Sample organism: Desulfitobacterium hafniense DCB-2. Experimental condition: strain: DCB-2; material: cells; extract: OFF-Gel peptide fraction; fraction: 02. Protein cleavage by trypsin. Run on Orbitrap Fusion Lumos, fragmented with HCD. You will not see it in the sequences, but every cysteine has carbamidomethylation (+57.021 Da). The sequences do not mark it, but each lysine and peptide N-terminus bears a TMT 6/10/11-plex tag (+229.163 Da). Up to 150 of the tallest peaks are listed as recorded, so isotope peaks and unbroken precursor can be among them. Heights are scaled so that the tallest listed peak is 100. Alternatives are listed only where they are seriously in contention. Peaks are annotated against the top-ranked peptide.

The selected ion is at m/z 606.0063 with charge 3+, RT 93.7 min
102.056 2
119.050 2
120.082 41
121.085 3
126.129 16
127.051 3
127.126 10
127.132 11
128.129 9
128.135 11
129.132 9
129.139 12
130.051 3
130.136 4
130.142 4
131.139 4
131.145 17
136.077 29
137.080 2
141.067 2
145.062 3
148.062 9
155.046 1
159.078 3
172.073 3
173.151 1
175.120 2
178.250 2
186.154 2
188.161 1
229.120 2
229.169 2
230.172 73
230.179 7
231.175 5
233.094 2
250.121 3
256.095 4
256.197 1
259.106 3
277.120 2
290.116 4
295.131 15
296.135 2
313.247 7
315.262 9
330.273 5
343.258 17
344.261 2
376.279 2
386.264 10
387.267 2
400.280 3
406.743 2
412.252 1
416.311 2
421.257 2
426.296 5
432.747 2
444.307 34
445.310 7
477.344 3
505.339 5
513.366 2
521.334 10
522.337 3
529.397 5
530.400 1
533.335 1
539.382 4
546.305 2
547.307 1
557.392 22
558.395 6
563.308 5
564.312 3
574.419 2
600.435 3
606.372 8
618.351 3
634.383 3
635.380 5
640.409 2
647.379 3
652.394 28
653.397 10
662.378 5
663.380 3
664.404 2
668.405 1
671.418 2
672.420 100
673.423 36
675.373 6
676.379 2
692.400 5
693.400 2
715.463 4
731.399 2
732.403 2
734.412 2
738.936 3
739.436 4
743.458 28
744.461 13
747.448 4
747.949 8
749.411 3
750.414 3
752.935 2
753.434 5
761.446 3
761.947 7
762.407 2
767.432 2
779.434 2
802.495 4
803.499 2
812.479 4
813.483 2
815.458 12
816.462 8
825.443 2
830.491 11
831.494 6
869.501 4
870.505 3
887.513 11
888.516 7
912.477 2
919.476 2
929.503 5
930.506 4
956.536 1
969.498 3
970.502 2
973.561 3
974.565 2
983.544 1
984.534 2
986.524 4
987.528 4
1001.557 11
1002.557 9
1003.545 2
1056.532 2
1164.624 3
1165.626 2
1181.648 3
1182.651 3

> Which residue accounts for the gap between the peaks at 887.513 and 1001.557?
Spacing 114.044 -> asparagine (N), residue mass 114.043.

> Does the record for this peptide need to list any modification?
Nope.

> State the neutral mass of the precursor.
1814.997 Da, calculated as (m/z − 1.00728) × 3.

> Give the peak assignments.
102.056 [imm(E)]; 120.082 [imm(F)]; 121.085 [imm(F) isotope]; 126.129 [tag reporter]; 127.051 [int. SG-18]; 127.126 [tag reporter]; 127.132 [tag reporter]; 128.129 [tag reporter]; 128.135 [tag reporter]; 129.132 [tag reporter]; 129.139 [tag reporter]; 130.051 [y1-18]; 130.136 [tag reporter]; 130.142 [tag reporter]; 131.139 [tag reporter]; 131.145 [tag reporter]; 136.077 [imm(Y)]; 137.080 [imm(Y) isotope]; 141.067 [int. AS-18]; 145.062 [int. SG]; 148.062 [y1]; 159.078 [int. AS]; 172.073 [int. GN]; 229.120 [int. ID]; 230.172 [whole tag]; 231.175 [whole tag isotope]; 259.106 [int. SGN]; 277.120 [y2-18]; 295.131 [y2]; 296.135 [y2 isotope]; 315.262 [a1]; 343.258 [b1]; 344.261 [b1 isotope]; 416.311 [a2]; 426.296 [b2-18]; 444.307 [b2]; 445.310 [b2 isotope]; 477.344 [int. KF-28]; 505.339 [int. KF]; 521.334 [int. YK]; 522.337 [int. YK isotope]; 529.397 [a3]; 530.400 [a3 isotope]; 539.382 [b3-18]; 557.392 [b3]; 558.395 [b3 isotope]; 634.383 [y3-18]; 635.380 [int. NYK]; 652.394 [y3]; 653.397 [y3 isotope]; 668.405 [int. YKF]; 672.420 [b4]; 673.423 [b4 isotope]; 692.400 [int. GNYK]; 693.400 [int. GNYK isotope]; 715.463 [a5]; 743.458 [b5]; 744.461 [b5 isotope]; 752.935 [b10-17(2+)]; 761.446 [b10(2+)]; 802.495 [a6]; 803.499 [a6 isotope]; 812.479 [b6-18]; 813.483 [b6-18 isotope]; 815.458 [y4]; 816.462 [y4 isotope]; 830.491 [b6]; 831.494 [b6 isotope]; 869.501 [b7-18]; 870.505 [b7-18 isotope]; 887.513 [b7]; 888.516 [b7 isotope]; 912.477 [y5-17]; 929.503 [y5]; 930.506 [y5 isotope]; 969.498 [y6-17]; 970.502 [y6-17 isotope]; 973.561 [a8]; 974.565 [a8 isotope]; 983.544 [b8-18]; 984.534 [b8-17]; 986.524 [y6]; 987.528 [y6 isotope]; 1001.557 [b8]; 1002.557 [b8 isotope]; 1056.532 [y7-17]; 1164.624 [b9]; 1165.626 [b9 isotope]

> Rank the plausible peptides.
ITIDASGNYKFE
Confidence in the match: 99%